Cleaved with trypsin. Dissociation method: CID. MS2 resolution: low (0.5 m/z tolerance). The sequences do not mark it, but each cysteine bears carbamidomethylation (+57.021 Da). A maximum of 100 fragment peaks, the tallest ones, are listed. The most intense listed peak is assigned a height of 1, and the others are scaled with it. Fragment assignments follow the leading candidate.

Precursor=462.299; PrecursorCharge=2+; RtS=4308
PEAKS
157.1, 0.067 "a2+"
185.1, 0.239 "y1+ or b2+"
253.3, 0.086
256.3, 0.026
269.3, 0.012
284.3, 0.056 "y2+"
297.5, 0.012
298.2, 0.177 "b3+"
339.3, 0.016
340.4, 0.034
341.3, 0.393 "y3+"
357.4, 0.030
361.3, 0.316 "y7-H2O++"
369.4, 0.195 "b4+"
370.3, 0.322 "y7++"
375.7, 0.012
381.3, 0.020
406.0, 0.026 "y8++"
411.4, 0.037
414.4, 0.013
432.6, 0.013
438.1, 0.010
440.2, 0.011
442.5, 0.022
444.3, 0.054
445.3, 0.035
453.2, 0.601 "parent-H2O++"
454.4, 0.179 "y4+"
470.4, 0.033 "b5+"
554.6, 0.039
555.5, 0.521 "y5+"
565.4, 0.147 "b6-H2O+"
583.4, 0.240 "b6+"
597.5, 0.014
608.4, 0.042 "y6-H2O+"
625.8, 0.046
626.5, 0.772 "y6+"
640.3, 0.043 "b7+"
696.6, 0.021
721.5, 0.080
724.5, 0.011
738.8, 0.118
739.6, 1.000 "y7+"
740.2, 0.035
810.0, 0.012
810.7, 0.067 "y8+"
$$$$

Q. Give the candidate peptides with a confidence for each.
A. LAIATLGVR[Label:13C(6)15N(4)] [99%]

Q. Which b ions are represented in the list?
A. b3, b4, b5, b6 and b7.